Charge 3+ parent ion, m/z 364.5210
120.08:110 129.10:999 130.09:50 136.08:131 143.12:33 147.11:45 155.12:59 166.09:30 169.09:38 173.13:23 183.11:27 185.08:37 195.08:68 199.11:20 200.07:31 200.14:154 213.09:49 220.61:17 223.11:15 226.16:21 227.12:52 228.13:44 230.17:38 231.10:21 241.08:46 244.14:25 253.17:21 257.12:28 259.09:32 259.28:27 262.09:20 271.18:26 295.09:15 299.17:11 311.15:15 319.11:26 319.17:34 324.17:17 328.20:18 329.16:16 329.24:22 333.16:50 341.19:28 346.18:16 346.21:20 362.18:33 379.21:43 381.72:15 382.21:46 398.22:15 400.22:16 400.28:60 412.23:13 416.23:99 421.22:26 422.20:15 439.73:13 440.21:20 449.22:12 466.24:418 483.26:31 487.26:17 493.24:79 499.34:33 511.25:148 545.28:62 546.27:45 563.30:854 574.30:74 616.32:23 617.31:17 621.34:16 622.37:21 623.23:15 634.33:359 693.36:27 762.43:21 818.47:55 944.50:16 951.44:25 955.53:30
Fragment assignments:
imm. F: 120.08
y1: 166.09
int(AK): 200.14
b4-H2O^2: 220.61
y2: 223.11
a2: 231.10
b2-H2O: 241.08
int(SR): 244.14
b2: 259.09
int(AKA): 271.18
int(PSR): 341.19
y3-NH3: 362.18
y3: 379.21
y7^2: 381.72
int(PSRG): 398.22
int(EAKA): 400.22
int(APSR): 412.23
b4-H2O: 440.21
y4-NH3: 449.22
y4: 466.24
b5-H2O: 511.25
y5-H2O: 545.28
y5-NH3: 546.27
y5: 563.30
y6-H2O: 616.32
y6: 634.33
y7: 762.43
y9-H2O: 944.50
Top candidate: EEAKAPSRGF
Chance of being right: 99%
Modified residues: none; Error: +0.4 ppm; Bond coverage: 8 of 9; Source protein: Vigilin (HDLBP, Q00341); Position in protein: 1217-1226; Protein's organism: Homo sapiens; Stretches of unproven order: none

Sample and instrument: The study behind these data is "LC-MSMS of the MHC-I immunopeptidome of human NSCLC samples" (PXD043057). Derived from Homo sapiens. Sample details: material: lung tumor tissue; clinical group: non-small cell lung carcinoma; extract: MHC class I immunoprecipitation (W6/32), eluted peptides. These are peptides measured without any protease digest. These spectra were measured on orbitrap.